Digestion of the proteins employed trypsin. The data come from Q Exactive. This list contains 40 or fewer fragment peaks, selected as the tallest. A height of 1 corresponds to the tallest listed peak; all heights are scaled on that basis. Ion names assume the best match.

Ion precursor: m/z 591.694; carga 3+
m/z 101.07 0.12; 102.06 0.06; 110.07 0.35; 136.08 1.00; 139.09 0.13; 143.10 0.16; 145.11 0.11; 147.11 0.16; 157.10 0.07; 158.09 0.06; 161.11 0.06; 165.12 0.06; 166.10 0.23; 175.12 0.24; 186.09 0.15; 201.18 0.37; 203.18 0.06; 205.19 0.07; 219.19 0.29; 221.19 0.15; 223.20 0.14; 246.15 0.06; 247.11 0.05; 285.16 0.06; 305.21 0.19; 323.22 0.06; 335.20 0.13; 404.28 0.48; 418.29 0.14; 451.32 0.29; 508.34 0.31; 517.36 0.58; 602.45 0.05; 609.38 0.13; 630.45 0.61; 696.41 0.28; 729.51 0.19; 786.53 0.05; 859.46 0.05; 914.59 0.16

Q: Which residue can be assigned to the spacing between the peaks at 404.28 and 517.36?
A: The residue matching the gap of 113.08 is leucine or isoleucine (L/I), residue mass 113.08.

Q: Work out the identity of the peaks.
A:
ion	m/z
y1	451.32
y2	508.34
y3	609.38
y4	696.41
b1	404.28
b2	517.36
b3	630.45
b4	729.51
b5	786.53
b6	914.59
y2-NH3²⁺	246.15
a3	602.45
int. VG	157.10
int. GQ-CO	158.09
int. GQ	186.09
imm(Y)	136.08
whole tag	305.21

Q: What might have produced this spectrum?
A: (itraq8)-VLLVGQYSTGK(itraq8)
Chance of being right: 0.99

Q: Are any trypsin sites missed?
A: Missed cleavages: none.

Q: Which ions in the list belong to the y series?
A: y1, y2, y3 and y4.

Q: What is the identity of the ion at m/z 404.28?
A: The annotation at m/z 404.28 is b1, which stands for the first residue (V), charge 1+.

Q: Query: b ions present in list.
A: b1, b2, b3, b4, b5 and b6.